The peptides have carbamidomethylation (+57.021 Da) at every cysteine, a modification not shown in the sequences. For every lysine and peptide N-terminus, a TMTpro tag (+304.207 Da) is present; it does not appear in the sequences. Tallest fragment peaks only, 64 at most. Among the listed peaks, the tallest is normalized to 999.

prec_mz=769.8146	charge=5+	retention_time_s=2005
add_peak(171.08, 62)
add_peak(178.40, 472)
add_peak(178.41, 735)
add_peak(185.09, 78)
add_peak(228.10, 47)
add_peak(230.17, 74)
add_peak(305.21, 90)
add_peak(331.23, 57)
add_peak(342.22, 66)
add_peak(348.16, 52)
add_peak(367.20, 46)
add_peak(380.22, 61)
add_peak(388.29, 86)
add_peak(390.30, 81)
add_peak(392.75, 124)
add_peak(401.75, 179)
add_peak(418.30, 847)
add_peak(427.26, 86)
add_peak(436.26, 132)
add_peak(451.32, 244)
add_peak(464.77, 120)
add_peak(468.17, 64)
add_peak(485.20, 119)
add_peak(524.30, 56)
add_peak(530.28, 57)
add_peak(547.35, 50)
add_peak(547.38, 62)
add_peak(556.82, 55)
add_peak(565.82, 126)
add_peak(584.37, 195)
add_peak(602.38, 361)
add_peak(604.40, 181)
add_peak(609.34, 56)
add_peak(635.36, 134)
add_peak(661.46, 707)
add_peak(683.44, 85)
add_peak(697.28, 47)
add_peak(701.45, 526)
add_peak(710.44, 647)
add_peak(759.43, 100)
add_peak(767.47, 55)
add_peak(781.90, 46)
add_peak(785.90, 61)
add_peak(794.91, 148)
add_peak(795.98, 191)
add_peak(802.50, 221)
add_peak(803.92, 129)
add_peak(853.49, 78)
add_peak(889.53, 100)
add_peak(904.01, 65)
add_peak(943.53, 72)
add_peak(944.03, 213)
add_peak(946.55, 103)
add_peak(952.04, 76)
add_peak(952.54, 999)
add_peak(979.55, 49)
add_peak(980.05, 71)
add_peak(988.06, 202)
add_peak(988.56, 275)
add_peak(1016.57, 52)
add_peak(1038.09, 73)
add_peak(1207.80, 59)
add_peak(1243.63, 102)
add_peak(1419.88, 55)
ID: IPSVTSGTTSSSNTM(ox)VAPTDGNPDNKPIK [99%]
Mods: oxidation on M15 | Chemical formula: C145[13C]21H277N37[15N]6O57S | Calculated mass: 3844.0346 Da | Share of listed intensity explained: 68% | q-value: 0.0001 | Species: Homo sapiens | Observed mass: 3844.037 Da
Explained peaks:
| m/z | ion |
|---|---|
| 185.09 | internal PS |
| 305.21 | intact tag |
| 331.23 | y3(2+) |
| 348.16 | internal TM(ox)V |
| 390.30 | a1 |
| 418.30 | b1 |
| 451.32 | y1 |
| 485.20 | internal PTDGN |
| 547.35 | internal NK |
| 547.38 | y4(2+) |
| 584.37 | b3-18 |
| 602.38 | b3 |
| 604.40 | y5(2+) |
| 635.36 | y12(3+) |
| 661.46 | y3 |
| 683.44 | b4-18 |
| 701.45 | b4 |
| 710.44 | y7(2+) |
| 759.43 | internal PDNK |
| 767.47 | y8(2+) |
| 795.98 | y9(2+) |
| 802.50 | b5 |
| 853.49 | y10(2+) |
| 889.53 | b6 |
| 904.01 | y11(2+) |
| 943.53 | y12-18(2+) |
| 944.03 | y12-17(2+) |
| 946.55 | b7 |
| 952.54 | y12(2+) |
| 979.55 | y13-17(2+) |
| 980.05 | y13-17(2+) iso1 |
| 988.06 | y13(2+) |
| 988.56 | y13(2+) iso1 |
| 1207.80 | y5 |
| 1419.88 | y7 |

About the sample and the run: The sample material stems from Homo sapiens. Digestion enzyme: trypsin. MS2 spectra: HCD, acquired on Orbitrap Fusion Lumos.